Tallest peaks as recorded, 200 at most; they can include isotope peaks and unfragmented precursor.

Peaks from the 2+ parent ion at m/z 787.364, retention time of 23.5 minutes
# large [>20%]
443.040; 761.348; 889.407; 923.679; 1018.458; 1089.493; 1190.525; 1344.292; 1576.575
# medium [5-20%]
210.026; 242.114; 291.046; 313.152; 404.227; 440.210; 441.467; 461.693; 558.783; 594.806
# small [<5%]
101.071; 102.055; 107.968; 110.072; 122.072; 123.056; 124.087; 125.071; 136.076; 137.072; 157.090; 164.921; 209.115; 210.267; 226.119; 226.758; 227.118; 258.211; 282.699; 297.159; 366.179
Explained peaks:
y4 404.227
y8 761.348
y10 889.407
y11 1018.458
y12 1089.493
y13 1190.525
b3 242.114
b4 313.152
b5-H2O 366.179
int. PGA 226.119
immonium E 102.055
Top hit: SPGAATAEGAAGNDAASR 90%
Formula: C61H100N22O27 | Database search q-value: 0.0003 | Taxon: Chlamydomonas reinhardtii

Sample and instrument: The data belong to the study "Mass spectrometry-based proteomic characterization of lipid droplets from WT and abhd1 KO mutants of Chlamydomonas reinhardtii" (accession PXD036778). The sample derives from Chlamydomonas reinhardtii. Recorded for this sample: material: isolated lipid droplets; treatment: nitrogen starvation; genotype: abhd1-2 knockout. Digest: trypsin. MS/MS acquired on Q Exactive HF.